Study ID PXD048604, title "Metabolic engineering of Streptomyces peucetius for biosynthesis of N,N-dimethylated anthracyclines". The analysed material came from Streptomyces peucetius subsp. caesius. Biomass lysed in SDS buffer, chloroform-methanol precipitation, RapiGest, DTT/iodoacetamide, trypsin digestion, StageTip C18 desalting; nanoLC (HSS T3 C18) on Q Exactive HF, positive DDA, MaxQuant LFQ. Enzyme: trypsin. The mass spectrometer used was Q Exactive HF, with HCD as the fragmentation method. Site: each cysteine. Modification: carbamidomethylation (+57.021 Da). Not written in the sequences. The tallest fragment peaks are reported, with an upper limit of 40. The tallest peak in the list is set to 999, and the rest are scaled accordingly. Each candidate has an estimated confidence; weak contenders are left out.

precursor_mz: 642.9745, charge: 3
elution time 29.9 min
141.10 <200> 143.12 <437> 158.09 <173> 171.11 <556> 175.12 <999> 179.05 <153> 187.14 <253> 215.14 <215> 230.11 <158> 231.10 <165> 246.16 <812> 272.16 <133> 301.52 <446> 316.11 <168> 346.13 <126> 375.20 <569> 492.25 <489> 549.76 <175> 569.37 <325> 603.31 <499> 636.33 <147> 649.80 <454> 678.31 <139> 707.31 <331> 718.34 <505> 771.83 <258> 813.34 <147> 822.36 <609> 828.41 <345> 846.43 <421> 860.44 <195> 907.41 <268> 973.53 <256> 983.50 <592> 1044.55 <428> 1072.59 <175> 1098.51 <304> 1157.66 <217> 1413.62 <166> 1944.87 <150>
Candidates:
1) LGLTEDAEDHKDLDEAR, confident, 99%
Modifications: none
Chemical formula: C79H127N23O33
Calculated mass: 1925.8967 Da
Intensity explained: 77%
Bond coverage: 14 of 16
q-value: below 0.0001
Protein match: DUF1844 domain-containing protein (OGH68_06675, A0ABY6I2H4)
Residues: 50-66
Species: Streptomyces peucetius
Stretches of unproven order: A7-E8, L13-D14
Peak annotations:
| m/z | ion |
|---|---|
| 175.12 | y1 |
| 246.16 | y2 |
| 375.20 | y3 |
| 603.31 | y5 |
| 718.34 | y6 |
| 846.43 | y7 |
| 983.50 | y8 |
| 492.25 | y8^2+ |
| 1098.51 | y9 |
| 549.76 | y9^2+ |
| 649.80 | y11^2+ |
| 1413.62 | y12 |
| 707.31 | y12^2+ |
| 771.83 | y13^2+ |
| 822.36 | y14^2+ |
| 907.41 | y16^2+ |
| 171.11 | b2 |
| 158.09 | y1-NH3 |
| 828.41 | y7-H2O |
| 813.34 | y14-H2O^2+ |
| 143.12 | a2 |
| 187.14 | internal LT-CO |
| 215.14 | internal LT |
| 231.10 | internal TE |
| 272.16 | internal GLT |
| 316.11 | internal EDA |
| 346.13 | internal TED |